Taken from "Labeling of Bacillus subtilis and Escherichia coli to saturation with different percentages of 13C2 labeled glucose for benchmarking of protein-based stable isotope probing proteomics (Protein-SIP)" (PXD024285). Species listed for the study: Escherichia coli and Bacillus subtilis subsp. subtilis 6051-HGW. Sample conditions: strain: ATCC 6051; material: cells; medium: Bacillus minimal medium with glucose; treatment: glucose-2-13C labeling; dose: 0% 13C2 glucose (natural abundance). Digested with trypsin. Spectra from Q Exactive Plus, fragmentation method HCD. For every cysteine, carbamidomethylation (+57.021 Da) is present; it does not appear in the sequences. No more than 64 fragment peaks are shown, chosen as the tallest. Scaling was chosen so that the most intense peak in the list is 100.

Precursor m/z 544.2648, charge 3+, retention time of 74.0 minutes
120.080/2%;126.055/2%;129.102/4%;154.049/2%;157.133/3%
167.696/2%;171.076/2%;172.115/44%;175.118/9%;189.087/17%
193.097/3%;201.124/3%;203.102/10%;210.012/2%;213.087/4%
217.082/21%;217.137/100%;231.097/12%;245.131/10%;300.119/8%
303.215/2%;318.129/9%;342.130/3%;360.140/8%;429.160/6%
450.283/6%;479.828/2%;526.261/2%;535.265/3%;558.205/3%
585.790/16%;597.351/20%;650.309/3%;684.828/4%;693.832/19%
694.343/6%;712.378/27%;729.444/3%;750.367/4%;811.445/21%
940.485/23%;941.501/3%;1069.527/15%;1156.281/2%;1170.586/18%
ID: MISETEEVDFFKR
Confidence: 99%
Could also be: nothing close
Theoretical neutral mass: 1629.7709 Da | Precursor error: +1.0 ppm | Share of listed intensity explained: 81% | Bonds covered: 12 of 12 | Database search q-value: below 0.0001 | Protein: Uncharacterized protein YmcA (ymcA, O31779) | Organism: Bacillus subtilis | Residues the ladder does not order: none
Explained peaks:
120.08 imm F
175.12 y1
189.09 int SE-CO
201.12 int IS
203.10 int ET-CO
213.09 int ET-H2O
217.08 int SE
217.14 a2
231.10 int ET
245.13 b2
300.12 int SET-H2O
303.22 y2
318.13 int SET
342.13 int ETE-H2O
360.14 int ETE
450.28 y3
526.26 y8-H2O++
535.27 y8++
585.79 y9++
597.35 y4
650.31 y10++
684.83 y11-H2O++
693.83 y11++
712.38 y5
750.37 y12++
811.45 y6
940.49 y7
1069.53 y8
1170.59 y9